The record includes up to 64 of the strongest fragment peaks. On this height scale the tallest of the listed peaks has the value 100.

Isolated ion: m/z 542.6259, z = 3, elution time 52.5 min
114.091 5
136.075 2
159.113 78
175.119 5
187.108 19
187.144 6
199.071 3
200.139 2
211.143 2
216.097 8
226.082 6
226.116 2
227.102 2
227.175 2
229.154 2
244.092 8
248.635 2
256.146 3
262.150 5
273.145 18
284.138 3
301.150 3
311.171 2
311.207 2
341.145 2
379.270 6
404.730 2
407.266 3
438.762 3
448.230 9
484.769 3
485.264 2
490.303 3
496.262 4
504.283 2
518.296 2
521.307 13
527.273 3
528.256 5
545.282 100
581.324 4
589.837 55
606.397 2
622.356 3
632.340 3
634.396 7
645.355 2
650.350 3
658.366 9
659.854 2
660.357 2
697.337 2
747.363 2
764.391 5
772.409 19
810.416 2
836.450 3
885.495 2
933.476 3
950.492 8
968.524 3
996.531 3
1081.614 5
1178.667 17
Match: SVNEPLTLNIPWSR, very high, 99%
Modifications: none
Chemical formula: C73H116N20O22
Theoretical neutral mass: 1624.8573 Da
Precursor mass error: -0.9 ppm
Bonds covered: 9 of 13
Protein match: Ephexin-1 (NGEF, Q8N5V2)
Location: 97-110
Protein's organism: Homo sapiens
Precursor neutral mass: 1624.856 Da
Residues the ladder does not order: S1-V2, E4-T7
Interpreted peaks: 175.119: y1 +R, 262.150: y2 +S, 448.230: y3 +W, 545.282: y4 +P, 273.145: y4++, 658.366: y5 +I, 772.409: y6 +N, 885.495: y7 +L, 187.108: b2 +SV, 301.150: b3 +N, 527.273: y4-H2O, 528.256: y4-NH3, 968.524: y8-H2O, 484.769: y8-H2O++, 485.264: y8-NH3++, 1081.614: y9-H2O, 1178.667: y10-H2O, 589.837: y10-H2O++, 836.450: b8-H2O, 950.492: b9-H2O, 159.113: a2, 211.143: internal-PL, 216.097: internal-NE-CO, 226.082: internal-NE-H2O, 227.102: internal-EP, 244.092: internal-NE, 256.146: internal-PW-CO, 284.138: internal-PW, 341.145: internal-NEP

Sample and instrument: Organism(s): Homo sapiens. Proteolysis was carried out with trypsin. Fragmented using HCD.